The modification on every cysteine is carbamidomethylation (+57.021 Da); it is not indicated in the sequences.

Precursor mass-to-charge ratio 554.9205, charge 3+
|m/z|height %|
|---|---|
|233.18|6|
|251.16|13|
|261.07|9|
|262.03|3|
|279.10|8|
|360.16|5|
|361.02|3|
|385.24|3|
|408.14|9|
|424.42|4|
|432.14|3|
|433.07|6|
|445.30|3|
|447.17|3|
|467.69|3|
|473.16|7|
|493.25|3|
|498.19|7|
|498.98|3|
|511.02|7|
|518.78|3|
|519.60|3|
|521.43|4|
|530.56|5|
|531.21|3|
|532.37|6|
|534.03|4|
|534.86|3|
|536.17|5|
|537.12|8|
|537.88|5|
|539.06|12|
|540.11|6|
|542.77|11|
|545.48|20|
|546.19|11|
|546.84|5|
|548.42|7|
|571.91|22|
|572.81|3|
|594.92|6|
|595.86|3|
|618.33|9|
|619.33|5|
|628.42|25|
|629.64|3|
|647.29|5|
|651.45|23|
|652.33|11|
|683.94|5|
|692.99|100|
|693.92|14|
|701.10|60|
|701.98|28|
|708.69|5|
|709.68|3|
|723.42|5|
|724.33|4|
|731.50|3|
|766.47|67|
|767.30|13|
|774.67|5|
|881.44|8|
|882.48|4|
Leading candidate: MFEIFFEDDKGER
Posterior probability: 0.99
Modifications: none
Monoisotopic mass: 1661.7396 Da
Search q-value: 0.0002
Protein match: proline--tRNA ligase (KP509_34G026500, A0A8T2QJQ5)
Species: Ceratopteris richardii
Residues the ladder does not order: F5-R13
Marked peaks: 571.91 (y9^2), 628.42 (y10^2 +I), 692.99 (y11^2 +E), 766.47 (y12^2 +F), 279.10 (b2 +MF), 408.14 (b3 +E), 261.07 (b2-H2O), 251.16 (a2)

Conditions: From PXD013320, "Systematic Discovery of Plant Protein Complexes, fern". Sample from Ceratopteris richardii. Native protein complexes of fern (Ceratopteris richardii) frond extract were separated by size exclusion chromatography to profile co-fractionating proteins. Runs are consecutive fractions of a single separation, with no treatment comparison. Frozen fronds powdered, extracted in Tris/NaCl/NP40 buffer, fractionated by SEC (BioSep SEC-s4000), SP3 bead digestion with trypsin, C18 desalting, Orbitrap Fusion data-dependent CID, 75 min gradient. Digestion was done with trypsin. Tandem mass spectra were obtained on Orbitrap Fusion. MS2 resolution: low (0.5 m/z tolerance).